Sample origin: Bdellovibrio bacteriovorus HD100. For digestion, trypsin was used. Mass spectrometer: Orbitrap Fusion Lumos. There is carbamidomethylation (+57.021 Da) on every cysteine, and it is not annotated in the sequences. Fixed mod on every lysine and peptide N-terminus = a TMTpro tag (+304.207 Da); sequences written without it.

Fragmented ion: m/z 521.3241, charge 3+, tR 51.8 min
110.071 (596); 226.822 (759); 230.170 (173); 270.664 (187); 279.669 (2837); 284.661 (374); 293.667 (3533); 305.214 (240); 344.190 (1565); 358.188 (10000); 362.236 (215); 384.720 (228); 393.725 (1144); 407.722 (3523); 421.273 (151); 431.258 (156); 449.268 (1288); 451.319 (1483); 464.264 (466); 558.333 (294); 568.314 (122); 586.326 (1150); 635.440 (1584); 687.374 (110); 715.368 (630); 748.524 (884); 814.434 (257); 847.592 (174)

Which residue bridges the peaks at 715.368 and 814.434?
The observed gap, 99.066, agrees with the residue mass of valine (V), 99.068.

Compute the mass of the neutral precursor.
That works out to 1560.950 Da: (m/z − 1.00728) × 3.

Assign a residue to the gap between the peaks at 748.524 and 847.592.
The gap comes to 99.068. The residue that fits is valine (V), residue mass 99.068.

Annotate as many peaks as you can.
451.319 is y1, 635.440 is y3, 748.524 is y4, 847.592 is y5, 362.236 is b1, 449.268 is b2, 586.326 is b3, 293.667 is b3^2, 715.368 is b4, 358.188 is b4^2, 814.434 is b5, 407.722 is b5^2, 464.264 is b6^2, 431.258 is b2-H2O, 568.314 is b3-H2O, 284.661 is b3-H2O^2, 421.273 is a2, 558.333 is a3, 687.374 is a4, 110.071 is H immonium, 305.214 is whole tag

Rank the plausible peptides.
1. GSHEVLLAK [0.99]

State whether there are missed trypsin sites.
No, none.

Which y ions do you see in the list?
y1, y3, y4 and y5.